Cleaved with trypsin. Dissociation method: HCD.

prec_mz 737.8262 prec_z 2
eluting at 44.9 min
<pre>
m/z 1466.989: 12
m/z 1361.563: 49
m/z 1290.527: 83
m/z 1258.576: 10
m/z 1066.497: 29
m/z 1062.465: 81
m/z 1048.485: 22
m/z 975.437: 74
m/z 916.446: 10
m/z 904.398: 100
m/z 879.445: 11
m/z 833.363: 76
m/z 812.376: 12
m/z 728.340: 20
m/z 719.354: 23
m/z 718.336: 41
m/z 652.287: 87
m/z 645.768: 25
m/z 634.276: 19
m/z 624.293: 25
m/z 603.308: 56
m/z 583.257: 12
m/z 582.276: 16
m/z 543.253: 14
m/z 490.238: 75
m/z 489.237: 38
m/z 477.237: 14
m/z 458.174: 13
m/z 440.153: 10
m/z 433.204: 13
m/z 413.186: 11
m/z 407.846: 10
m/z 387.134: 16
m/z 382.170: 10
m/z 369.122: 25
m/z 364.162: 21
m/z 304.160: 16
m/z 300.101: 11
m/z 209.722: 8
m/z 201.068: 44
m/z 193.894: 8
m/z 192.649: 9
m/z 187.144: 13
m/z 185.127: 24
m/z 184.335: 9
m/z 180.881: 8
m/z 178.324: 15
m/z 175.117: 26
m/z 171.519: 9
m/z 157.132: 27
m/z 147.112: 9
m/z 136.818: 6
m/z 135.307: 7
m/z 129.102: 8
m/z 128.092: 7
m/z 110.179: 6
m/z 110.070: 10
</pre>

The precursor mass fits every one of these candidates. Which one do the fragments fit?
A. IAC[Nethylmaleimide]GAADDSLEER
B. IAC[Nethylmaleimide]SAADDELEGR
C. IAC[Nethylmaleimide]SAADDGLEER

IAC[Nethylmaleimide]SAADDGLEER, labeled C.

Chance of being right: 0.99
Fragment assignments:
- y8, 904.40
- y11, 1290.53
- y10, 1062.47
- y7, 833.36
- y9, 975.44
- y5, 603.31
- y12, 1361.56
- y6, 718.34
- a2, 157.13
- y1, 175.12
- int(AC[Nethylmaleimide]S-H2O), 369.12
- y11++, 645.77
- b2, 185.13
- int(AC[Nethylmaleimide]S), 387.13
- y2, 304.16
- y3, 433.20
- int(AC[Nethylmaleimide]), 300.10
- b3, 413.19